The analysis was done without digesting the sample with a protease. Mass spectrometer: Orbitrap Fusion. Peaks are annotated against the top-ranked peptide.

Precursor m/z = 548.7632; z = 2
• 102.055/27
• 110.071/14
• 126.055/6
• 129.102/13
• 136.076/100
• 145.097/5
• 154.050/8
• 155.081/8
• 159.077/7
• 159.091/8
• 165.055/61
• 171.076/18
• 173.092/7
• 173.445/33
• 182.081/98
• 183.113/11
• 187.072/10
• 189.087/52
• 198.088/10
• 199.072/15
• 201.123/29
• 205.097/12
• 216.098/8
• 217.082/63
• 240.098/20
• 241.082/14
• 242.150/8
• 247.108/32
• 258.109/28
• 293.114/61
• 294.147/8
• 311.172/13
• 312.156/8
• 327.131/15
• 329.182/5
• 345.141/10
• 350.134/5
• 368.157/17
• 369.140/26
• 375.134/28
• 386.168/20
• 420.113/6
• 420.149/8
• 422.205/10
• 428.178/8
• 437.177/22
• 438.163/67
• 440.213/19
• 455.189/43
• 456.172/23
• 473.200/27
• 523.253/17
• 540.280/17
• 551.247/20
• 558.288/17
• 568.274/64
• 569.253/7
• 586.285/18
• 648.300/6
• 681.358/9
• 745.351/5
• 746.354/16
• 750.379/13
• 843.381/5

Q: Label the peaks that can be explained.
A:
m/z 102.055: immonium E
m/z 136.076: immonium Y
m/z 182.081: y1
m/z 183.113: int SI-H2O
m/z 189.087: int SE-CO
m/z 198.088: int QS-H2O
m/z 199.072: int SE-H2O
m/z 201.123: int SI
m/z 216.098: int QS
m/z 217.082: int SE
m/z 240.098: b2-H2O
m/z 241.082: b2-NH3
m/z 258.109: b2
m/z 293.114: y2-H2O
m/z 311.172: int QSI-H2O
m/z 327.131: int EQS-H2O
m/z 329.182: int QSI
m/z 345.141: int EQS
m/z 368.157: b3-H2O
m/z 369.140: b3-NH3
m/z 386.168: b3
m/z 455.189: b4-H2O
m/z 456.172: b4-NH3
m/z 473.200: b4
m/z 558.288: a5
m/z 568.274: b5-H2O
m/z 569.253: b5-NH3
m/z 586.285: b5
m/z 681.358: b6-H2O

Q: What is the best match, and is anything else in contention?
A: QEQSIISEY (99%)

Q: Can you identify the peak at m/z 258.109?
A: The peak at m/z 258.109 belongs to b2, i.e. the first 2 residues (QE), charge 1+.